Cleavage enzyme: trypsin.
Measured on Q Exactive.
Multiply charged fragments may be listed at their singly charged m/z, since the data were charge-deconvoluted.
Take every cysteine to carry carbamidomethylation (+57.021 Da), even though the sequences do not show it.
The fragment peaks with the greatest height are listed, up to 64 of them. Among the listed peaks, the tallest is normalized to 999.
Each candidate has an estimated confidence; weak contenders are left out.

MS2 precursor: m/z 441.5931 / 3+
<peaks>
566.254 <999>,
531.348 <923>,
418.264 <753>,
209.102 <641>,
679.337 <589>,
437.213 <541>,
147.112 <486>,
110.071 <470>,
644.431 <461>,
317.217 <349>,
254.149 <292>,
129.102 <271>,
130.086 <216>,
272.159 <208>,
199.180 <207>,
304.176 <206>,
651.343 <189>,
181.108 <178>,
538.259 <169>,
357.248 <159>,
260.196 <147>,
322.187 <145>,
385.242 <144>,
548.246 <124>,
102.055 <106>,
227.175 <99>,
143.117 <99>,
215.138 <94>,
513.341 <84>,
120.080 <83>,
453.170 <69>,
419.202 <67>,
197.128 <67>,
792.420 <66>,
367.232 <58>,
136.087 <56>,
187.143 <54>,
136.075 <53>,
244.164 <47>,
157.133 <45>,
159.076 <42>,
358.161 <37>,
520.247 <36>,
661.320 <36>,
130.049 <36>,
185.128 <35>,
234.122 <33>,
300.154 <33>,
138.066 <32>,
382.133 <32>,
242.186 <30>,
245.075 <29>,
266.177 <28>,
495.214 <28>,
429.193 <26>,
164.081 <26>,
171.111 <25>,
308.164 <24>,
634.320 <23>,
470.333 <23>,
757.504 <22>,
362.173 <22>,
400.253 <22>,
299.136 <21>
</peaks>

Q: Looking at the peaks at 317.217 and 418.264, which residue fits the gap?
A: Measured gap 101.047 versus residue mass 101.048: a match to threonine (T).

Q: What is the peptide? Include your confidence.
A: HALDELIITGIK (very strong)

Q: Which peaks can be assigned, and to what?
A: b5 566.25, y5 531.35, y4 418.26, b2 209.10, b6 679.34, b4 437.21, y1 147.11, immonium H 110.07, y6 644.43, y3 317.22, int ITG-H2O 254.15, y1-H2O 129.10, y1-NH3 130.09, int ITG 272.16, int LI-CO 199.18, b3-H2O 304.18, a6 651.34, a2 181.11, a5 538.26, y2 260.20, b3 322.19, int IITG 385.24, b5-H2O 548.25, immonium E 102.06, int LI 227.18, int GI-CO 143.12, int IT 215.14, y5-H2O 513.34, b4-H2O 419.20, int IT-H2O 197.13, b7 792.42, int IT-CO 187.14, int AL-CO 157.13, int TG 159.08, int LDE 358.16, int AL 185.13, int ALD 300.15, y2-H2O 242.19, int DE 245.08, y5 2+ 266.18, int ALDE 429.19, int GI 171.11, y4-H2O 400.25

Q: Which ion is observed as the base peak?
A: m/z: 566.254 | Ion: b5 | Description: the first 5 residues (HALDE), charge 1+

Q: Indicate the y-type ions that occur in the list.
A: y1, y2, y3, y4, y5 and y6.

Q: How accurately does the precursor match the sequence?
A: The theoretical value, m/z 441.5941, yields a relative error of -2.3 ppm.

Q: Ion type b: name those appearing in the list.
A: b2, b3, b4, b5, b6 and b7.